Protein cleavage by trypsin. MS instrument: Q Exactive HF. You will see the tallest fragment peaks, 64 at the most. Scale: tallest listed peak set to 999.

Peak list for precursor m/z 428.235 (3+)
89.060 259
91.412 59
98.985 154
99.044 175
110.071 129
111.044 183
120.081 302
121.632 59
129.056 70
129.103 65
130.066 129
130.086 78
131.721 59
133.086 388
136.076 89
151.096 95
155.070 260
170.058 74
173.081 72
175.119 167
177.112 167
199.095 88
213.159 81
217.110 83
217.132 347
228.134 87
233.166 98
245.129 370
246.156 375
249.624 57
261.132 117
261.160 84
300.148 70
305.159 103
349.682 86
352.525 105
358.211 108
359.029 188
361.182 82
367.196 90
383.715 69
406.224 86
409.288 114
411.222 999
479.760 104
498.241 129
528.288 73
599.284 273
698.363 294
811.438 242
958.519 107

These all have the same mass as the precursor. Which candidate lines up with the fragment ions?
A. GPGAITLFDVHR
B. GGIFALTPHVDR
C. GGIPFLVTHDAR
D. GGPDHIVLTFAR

Option C: GGIPFLVTHDAR. Ion matches (b and y): 1 for A, 3 for B, 15 for C and 2 for D.

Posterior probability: 0.99
Peaks accounted for: 110.071 is H immonium, 120.081 is F immonium, 175.119 is y1, 228.134 is b3, 246.156 is y2, 249.624 is y4²⁺, 300.148 is y5²⁺, 349.682 is y6²⁺, 352.525 is y9³⁺, 358.211 is int. IPF, 361.182 is y3, 406.224 is y7²⁺, 479.760 is y8²⁺, 498.241 is y4, 528.288 is y9²⁺, 599.284 is y5, 698.363 is y6, 811.438 is y7, 958.519 is y8